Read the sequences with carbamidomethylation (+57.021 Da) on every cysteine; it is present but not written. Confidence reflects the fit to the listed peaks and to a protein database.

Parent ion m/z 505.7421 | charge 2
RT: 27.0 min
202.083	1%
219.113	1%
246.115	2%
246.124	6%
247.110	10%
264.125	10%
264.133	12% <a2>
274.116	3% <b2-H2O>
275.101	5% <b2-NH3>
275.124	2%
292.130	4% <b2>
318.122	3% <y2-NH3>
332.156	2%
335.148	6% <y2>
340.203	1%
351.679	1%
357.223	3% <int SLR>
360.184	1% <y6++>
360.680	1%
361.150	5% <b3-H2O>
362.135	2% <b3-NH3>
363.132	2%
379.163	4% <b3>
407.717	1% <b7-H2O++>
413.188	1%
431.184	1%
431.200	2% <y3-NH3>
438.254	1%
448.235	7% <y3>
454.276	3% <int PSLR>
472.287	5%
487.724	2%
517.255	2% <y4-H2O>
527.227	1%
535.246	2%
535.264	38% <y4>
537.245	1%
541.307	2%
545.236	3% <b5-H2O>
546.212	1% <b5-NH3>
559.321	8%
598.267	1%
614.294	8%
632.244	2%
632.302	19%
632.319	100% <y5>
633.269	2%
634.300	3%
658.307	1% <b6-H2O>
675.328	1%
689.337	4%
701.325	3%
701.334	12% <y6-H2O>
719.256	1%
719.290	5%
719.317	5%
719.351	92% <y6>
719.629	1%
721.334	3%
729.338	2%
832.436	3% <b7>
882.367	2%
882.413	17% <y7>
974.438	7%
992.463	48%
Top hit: QYSPSLRC
ID confidence: 99%
Calculated monoisotopic mass: 1009.4651 Da | Matched intensity: 64% | Backbone bonds with an ion: 7 of 7 | Precursor neutral mass: 1009.470 Da | Specificity: one end was not made by the enzyme | Order not shown by the fragments: none

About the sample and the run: The biological material was derived from Arabidopsis thaliana. The protease here was chymotrypsin.